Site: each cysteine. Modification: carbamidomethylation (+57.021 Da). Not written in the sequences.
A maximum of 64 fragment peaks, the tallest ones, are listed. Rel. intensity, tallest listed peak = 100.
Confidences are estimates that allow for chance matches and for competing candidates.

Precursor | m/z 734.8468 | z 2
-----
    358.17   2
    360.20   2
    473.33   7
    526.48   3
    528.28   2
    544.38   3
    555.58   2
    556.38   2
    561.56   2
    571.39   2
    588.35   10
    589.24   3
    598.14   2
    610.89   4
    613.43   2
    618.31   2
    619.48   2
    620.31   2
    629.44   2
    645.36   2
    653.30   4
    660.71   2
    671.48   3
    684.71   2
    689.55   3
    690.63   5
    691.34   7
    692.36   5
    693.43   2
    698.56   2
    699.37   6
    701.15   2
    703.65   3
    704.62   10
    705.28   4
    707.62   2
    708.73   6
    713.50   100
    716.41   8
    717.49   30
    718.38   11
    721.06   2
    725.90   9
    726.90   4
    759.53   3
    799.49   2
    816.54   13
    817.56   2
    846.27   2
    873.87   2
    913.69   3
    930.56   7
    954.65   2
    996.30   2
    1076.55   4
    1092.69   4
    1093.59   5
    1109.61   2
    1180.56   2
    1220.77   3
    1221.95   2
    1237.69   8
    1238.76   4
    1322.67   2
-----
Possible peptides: {"ACGSYNGK[Carbamyl]DINVK": 0.90}
PTMs: carbamylation on K8 | Elemental formula: C60H97N19O22S | Share of listed intensity explained: 24% | Backbone bonds with an ion: 9 of 12 | Protein: Large ribosomal subunit protein bL32 (rpmF, O34687) | Protein positions: 45-57 | Organism: Bacillus subtilis | Neutral mass: 1467.679 Da | Residues whose order the peaks leave open: G3-S4, I10-V12
Ion assignments:
358.17,b4-18
473.33,y4
588.35,y5
589.24,y5+i
653.30,b6
699.37,y12^2
725.90,p-18^2
759.53,y6
816.54,y7
817.56,y7+i
930.56,y8
1076.55,y9-17
1093.59,y9
1237.69,y11
1238.76,y11+i
1322.67,b12

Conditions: The sample was prepared from Bacillus subtilis subsp. subtilis str. 168. Sample details: strain: 168 trp+; material: cells; extract: Lys-C digest; method: LTQ Orbitrap Elite, CID. Dissociation method: CID. Fragments were measured at unit resolution, so match them within 0.5 m/z.